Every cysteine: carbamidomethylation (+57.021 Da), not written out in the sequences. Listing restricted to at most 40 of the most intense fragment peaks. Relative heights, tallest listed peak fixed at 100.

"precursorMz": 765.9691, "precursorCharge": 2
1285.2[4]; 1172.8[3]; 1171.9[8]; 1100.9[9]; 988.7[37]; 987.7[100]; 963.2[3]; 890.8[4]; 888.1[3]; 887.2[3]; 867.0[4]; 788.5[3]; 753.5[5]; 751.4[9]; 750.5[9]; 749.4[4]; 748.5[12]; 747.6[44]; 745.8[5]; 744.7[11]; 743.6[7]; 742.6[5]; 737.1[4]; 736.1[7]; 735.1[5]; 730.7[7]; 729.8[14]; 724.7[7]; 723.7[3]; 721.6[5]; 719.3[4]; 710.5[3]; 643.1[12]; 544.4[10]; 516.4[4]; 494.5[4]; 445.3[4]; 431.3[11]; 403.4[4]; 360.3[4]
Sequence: VFIALPPLYKLEK
P(correct): 0.90
Next best: none close
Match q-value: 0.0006; Residues the ladder does not order: V1-F2, P6-K13
Explained peaks: 987.7: y8, 494.5: y8++, 1100.9: y9, 1171.9: y10, 643.1: y11++, 360.3: b3, 431.3: b4, 544.4: b5, 403.4: a4, 516.4: a5, 710.5: a7, 988.7: y8 isotope, 1172.8: y10 isotope

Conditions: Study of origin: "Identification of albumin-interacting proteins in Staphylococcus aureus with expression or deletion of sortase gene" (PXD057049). The origin of the sample is Staphylococcus aureus. Peptides were generated by digestion with trypsin. Note that the data were acquired on LTQ Orbitrap Elite with CID fragmentation. Fragment tolerance: 0.5 m/z.